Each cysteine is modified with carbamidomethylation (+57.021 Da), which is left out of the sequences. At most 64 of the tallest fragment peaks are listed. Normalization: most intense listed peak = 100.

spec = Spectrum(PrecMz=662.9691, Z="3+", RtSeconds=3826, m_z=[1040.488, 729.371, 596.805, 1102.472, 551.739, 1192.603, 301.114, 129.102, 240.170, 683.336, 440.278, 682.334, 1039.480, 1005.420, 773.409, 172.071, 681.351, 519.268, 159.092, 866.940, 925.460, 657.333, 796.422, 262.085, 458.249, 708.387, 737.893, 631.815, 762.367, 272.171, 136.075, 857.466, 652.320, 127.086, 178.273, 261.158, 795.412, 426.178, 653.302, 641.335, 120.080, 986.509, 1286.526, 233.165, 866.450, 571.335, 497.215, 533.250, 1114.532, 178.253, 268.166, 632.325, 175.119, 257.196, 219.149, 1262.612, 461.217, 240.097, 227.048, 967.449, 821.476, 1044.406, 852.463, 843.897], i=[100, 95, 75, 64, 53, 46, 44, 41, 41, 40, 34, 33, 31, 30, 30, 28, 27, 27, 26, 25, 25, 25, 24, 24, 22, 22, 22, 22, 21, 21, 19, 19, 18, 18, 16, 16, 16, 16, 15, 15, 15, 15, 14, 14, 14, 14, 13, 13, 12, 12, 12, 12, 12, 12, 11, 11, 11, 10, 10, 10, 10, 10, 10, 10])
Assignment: NGEYAMEPNCLHIWPR, 99%
PTMs: only the fixed ones; Elemental formula: C87H127N25O25S2; Mass error: -1.1 ppm; Intensity explained: 25%; Bonds covered: 10 of 15; Neutral mass: 1985.885 Da; Residues whose order the peaks leave open: N1-G2, A5-E7, P8-C10
Explained peaks: 136.075 (imm(Y)), 159.092 (imm(W)), 172.071 (b2), 175.119 (y1), 272.171 (y2), 301.114 (b3), 458.249 (y3), 571.335 (y4), 596.805 (y9++), 652.320 (y10-H2O++), 708.387 (y5), 762.367 (y12++), 821.476 (y6), 843.897 (y13++), 1192.603 (y9)
Probable second peptide in the scan: QQWALVEFEKPVTCPR (3+, m/z 663.34): 533.250 (y4), 729.371 (y6), 857.466 (y7), 986.509 (y8), 1262.612 (y10)

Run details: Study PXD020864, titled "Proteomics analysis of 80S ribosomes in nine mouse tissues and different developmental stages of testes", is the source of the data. Species: Mus musculus. The sample: material: liver; time: adult; extract: 80S ribosome (monosome) proteins. Digestion: trypsin. Fragmentation was carried out by HCD, with Orbitrap Fusion Lumos as the instrument.